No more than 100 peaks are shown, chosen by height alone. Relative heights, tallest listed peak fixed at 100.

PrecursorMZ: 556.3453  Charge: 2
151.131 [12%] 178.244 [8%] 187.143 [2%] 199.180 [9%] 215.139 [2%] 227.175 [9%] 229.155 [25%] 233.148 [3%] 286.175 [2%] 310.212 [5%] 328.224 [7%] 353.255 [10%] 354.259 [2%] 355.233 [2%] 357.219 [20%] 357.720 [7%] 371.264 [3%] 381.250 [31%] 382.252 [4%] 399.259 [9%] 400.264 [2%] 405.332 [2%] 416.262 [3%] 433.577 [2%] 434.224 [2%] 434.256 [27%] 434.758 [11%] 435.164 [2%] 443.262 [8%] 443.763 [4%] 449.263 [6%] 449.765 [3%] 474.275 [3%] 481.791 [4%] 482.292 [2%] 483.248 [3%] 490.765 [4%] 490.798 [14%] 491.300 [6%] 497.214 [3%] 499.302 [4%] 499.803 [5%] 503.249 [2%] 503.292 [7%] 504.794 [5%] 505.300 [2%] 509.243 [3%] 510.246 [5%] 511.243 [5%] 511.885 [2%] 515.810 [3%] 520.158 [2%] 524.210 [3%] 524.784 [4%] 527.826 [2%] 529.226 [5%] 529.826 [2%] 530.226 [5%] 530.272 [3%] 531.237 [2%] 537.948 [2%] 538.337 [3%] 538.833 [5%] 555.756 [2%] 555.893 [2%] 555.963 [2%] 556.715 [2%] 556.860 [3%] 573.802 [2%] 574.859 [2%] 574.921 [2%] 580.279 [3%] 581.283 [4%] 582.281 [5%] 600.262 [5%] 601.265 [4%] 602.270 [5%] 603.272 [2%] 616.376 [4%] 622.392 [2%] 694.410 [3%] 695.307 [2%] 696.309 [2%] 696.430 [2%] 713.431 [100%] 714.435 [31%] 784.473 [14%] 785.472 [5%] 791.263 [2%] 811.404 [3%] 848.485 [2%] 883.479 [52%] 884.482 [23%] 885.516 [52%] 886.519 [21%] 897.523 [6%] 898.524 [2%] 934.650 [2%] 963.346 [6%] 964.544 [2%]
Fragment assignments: internal LT-CO (187.143), a2 (199.180), internal LT (215.139), b2 (227.175), internal LTA (286.175), b3-H2O (310.212), b3 (328.224), y6++ (357.219), y6++ isotope (357.720), a4 (371.264), b4-H2O (381.250), b4-H2O isotope (382.252), b4 (399.259), b4 isotope (400.264), y3 (416.262), y8-H2O++ (434.256), y8-H2O++ isotope (434.758), y8++ (443.262), y8++ isotope (443.763), b9-H2O++ (481.791), b9-H2O++ isotope (482.292), b9++ (490.798), b9++ isotope (491.300), y9++ (499.803), y4 (503.292), y5 (616.376), b7 (696.430), y6 (713.431), y6 isotope (714.435), y7 (784.473), y7 isotope (785.472), y8 (885.516), y8 isotope (886.519)
Possible peptides:
1) ILTAPLSQRL (99%)
Mods: none; Cleavages seen: 8 of 9; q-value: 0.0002; Protein match: Midasin (MDN1, Q9NU22); Position in protein: 5318-5327
Looks chimeric with: SAPSADAPM(ox)FV, 2+, precursor 554.75. Ions: y4 (509.243), b6 (529.226), y5 (580.279), b7 (600.262), y6 (695.307)

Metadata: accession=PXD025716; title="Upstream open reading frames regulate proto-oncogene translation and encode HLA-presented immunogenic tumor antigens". Biological source: Homo sapiens. Immunopeptidome study searching for HLA class I ligands derived from upstream open reading frames (uORFs) in malignant and benign tissues to find tumor-associated antigens. This deposit holds only benign CD34-enriched hematopoietic progenitor cells from five donors, each measured in 3 to 5 technical replicate injections. The sample: material: CD34-enriched hematopoietic progenitor cells from mobilized blood; clinical group: benign (no hematological malignancy); extract: HLA class I peptides (W6/32 immunoaffinity); method: nano-LC-MS/MS, Orbitrap Fusion Lumos, CID, positive. Digestion: none; peptides measured without protease treatment. Fragmentation mode: CID.